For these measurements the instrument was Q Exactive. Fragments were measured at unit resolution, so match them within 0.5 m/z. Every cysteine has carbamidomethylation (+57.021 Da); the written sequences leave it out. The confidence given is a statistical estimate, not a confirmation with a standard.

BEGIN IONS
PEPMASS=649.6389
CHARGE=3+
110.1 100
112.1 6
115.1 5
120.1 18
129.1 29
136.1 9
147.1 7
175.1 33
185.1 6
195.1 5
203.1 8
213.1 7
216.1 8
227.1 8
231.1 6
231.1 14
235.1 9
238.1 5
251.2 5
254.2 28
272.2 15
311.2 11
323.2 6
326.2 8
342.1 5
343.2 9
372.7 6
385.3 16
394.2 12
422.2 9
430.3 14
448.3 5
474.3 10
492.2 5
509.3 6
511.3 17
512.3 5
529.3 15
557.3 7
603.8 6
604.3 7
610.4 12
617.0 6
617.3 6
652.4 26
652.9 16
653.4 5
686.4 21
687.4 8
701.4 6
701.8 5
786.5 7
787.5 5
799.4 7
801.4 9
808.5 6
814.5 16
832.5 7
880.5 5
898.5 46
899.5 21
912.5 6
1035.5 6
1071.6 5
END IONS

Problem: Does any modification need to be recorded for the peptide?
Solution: Yes. To report: phosphorylation on S1 and phosphorylation on S14.

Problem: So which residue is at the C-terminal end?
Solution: Arginine, R.

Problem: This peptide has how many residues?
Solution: A total of 17 residues.

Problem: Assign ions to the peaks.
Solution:
- 175.1: y(1)
- 385.3: y(3)
- 652.9: y(12)^2
- 701.4: y(13)^2
- 898.5: b(8)
- 511.3: y(5)-H3PO4
- 610.4: y(6)-H3PO4
- 603.8: y(12)-H3PO4^2
- 652.4: y(13)-H3PO4^2
- 311.2: b(3)-H3PO4
- 448.3: b(4)-H3PO4
- 529.3: b(4)-NH3
- 880.5: b(8)-H2O
- 474.3: b(9)-H3PO4^2
- 110.1: imm H
- 120.1: imm F
- 512.3: y(5)-H3PO4+i
- 899.5: b(8)+i

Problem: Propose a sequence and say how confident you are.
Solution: S[+79.9663]IKHPPSAFGHVGS[+79.9663]PLR, good; S[+79.9663]IKHPPS[+79.9663]AFGHVGSPLR, speculative
The peaks do not settle the modification site.

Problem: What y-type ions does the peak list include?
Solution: y1, y3, y12 and y13.

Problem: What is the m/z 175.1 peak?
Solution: The peak at m/z 175.1 is the ion y(1), which here means the last residue (R), charge 1+.

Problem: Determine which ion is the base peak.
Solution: The peak at m/z 110.1 is the ion imm H, which here means the immonium ion of histidine.